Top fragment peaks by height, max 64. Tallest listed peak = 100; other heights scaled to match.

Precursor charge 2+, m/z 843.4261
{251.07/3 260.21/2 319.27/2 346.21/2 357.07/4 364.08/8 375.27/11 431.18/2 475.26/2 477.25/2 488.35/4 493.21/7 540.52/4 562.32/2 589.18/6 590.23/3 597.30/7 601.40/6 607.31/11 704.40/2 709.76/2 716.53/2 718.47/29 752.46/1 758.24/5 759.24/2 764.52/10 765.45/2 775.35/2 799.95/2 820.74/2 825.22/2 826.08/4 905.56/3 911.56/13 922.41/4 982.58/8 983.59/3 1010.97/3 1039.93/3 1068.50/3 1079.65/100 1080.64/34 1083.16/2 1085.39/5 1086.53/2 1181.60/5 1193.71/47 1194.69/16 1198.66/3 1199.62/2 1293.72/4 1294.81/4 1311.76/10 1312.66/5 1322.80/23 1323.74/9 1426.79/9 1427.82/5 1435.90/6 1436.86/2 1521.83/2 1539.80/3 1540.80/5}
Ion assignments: 260.21 y2 +LK | 375.27 y3 +D | 488.35 y4 +L | 601.40 y5 +L | 764.52 y6 +M(+31.99) | 911.56 y7 +F | 982.58 y8 +A | 1079.65 y9 +P | 540.52 y9(2+) | 1193.71 y10 +N | 597.30 y10(2+) | 1322.80 y11 +E | 1435.90 y12 +L | 718.47 y12(2+) | 251.07 b2 +SY | 364.08 b3 +L | 493.21 b4 +E | 607.31 b5 +N | 704.40 b6 +P | 775.35 b7 +A | 922.41 b8 +F | 1085.39 b9 +M(+31.99) | 1198.66 b10 +L | 1311.76 b11 +L | 1426.79 b12 +D | 1539.80 b13 +L | 346.21 b3-H2O | 475.26 b4-H2O | 589.18 b5-H2O | 905.56 b8-NH3 | 1068.50 b9-NH3 | 1181.60 b10-NH3 | 1293.72 b11-H2O | 1521.83 b13-H2O | 765.45 y6 isotope | 983.59 y8 isotope | 1080.64 y9 isotope | 1086.53 b9 isotope | 1194.69 y10 isotope | 1199.62 b10 isotope | 1312.66 b11 isotope | 1323.74 y11 isotope | 1427.82 b12 isotope | 1436.86 y12 isotope
Interpretation: SYLENPAFM(+31.99)LLDLK (good)
Modifications: dioxidation on M9
Formula: C77H120N16O24S
Mass error: -0.3 ppm
Explained intensity: 89%
Bond coverage: 12 of 13
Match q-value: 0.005
Protein match: Lipoamide acyltransferase component of branched-chain alpha-keto acid dehydrogenase complex, mitochondrial (DBT, P11182)
Location: 469-482
Protein's organism: Homo sapiens
Observed mass: 1684.838 Da

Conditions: The sample was taken from Homo sapiens. The sample: strain: HEK293T; material: cells; treatment: bait: MALAT1-targeting guide RNA; method: CARPID proximity labelling, LC-MS/MS. Digested with trypsin. Fragment m/z values are accurate only to about 0.5.